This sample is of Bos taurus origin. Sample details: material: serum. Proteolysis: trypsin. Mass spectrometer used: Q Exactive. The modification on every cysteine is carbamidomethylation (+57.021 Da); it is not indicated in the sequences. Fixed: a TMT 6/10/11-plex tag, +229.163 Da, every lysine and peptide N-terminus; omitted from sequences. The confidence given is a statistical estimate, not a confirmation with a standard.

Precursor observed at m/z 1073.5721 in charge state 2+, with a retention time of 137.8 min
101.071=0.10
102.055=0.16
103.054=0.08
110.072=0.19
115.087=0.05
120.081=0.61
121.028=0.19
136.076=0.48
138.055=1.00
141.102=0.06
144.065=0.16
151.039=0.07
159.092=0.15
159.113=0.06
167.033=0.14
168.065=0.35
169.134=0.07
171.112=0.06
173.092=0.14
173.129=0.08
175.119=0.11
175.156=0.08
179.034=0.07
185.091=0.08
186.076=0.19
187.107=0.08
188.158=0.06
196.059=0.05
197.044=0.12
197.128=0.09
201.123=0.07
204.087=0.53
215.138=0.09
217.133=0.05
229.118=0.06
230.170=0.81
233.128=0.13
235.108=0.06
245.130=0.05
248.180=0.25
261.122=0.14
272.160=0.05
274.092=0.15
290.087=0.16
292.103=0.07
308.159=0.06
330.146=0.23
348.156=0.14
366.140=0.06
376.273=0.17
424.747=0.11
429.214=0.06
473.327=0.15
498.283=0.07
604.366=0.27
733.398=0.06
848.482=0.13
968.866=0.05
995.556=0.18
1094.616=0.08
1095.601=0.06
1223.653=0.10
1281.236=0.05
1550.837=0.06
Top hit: VFQPFFVELTMPYSVI (confidence 50%); or another sequence or form (confidence 50%)
Precursor neutral mass: 2145.130 Da
Annotated peaks:
- 604.366: b3 +VFQ
- 848.482: b5 +PF
- 995.556: b6 +F
- 1094.616: b7 +V
- 1223.653: b8 +E
- 1550.837: b11-H2O
- 101.071: immonium Q
- 102.055: immonium E
- 120.081: immonium F
- 136.076: immonium Y
- 230.170: tag ion